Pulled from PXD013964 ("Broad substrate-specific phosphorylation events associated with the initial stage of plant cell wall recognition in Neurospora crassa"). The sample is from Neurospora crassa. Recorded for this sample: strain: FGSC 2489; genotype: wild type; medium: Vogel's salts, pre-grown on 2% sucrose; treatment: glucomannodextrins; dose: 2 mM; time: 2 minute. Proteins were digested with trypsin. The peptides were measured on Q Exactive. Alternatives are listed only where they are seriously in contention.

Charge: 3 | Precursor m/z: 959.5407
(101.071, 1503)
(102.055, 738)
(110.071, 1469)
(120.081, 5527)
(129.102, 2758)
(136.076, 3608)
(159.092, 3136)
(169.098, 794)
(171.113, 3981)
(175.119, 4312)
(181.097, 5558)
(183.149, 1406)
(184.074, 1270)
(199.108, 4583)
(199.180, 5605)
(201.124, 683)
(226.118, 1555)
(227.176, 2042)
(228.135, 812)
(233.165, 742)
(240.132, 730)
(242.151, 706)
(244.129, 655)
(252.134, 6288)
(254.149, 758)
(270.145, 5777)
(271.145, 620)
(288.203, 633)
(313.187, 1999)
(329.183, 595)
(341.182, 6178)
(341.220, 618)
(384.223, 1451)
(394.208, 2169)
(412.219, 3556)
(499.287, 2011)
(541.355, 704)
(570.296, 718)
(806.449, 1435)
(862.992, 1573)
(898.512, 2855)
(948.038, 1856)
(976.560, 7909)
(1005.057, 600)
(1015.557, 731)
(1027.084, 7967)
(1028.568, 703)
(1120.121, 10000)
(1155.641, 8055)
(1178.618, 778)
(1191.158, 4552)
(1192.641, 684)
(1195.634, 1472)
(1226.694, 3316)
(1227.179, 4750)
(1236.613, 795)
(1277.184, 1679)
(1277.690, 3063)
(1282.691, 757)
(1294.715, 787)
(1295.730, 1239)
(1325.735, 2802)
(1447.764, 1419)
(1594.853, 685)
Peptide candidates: {"ILPTAAAWTGVALFAVVYYASGIPRLR": "secure"}
Modified residues: none
Intensity explained: 78%
Protein match: Cytochrome b-c1 complex subunit 10, mitochondrial (NCU16844, V5IP95)
Position in protein: 39-65
Order taken from the database: F14-V16, V17-I23, P24-R25
Ions assigned:
- 175.119: y1 +R
- 288.203: y2 +L
- 541.355: y4 +PR
- 1294.715: y11
- 806.449: y14 2+ +FAV
- 862.992: y15 2+ +L
- 898.512: y16 2+ +A
- 948.038: y17 2+ +V
- 976.560: y18 2+ +G
- 1027.084: y19 2+ +T
- 1120.121: y20 2+ +W
- 1155.641: y21 2+ +A
- 1191.158: y22 2+ +A
- 1226.694: y23 2+ +A
- 1277.184: y24 2+ +T
- 1325.735: y25 2+ +P
- 227.176: b2 +IL
- 1015.557: y9-NH3
- 1178.618: y10-NH3
- 1277.690: y11-NH3
- 1594.853: y14-NH3
- 199.180: a2
- 171.113: int(VA)
- 181.097: int(PT-H2O)
- 199.108: int(PT)
- 226.118: int(TAA-H2O)
- 228.135: int(GVA)
- 244.129: int(TAA)
- 252.134: int(PTA-H2O)
- 270.145: int(PTA)
- 329.183: int(TGVA)
- 341.182: int(PTAA)
- 341.220: int(GVAL)
- 412.219: int(PTAAA)
- 120.081: imm. F
- 136.076: imm. Y
- 159.092: imm. W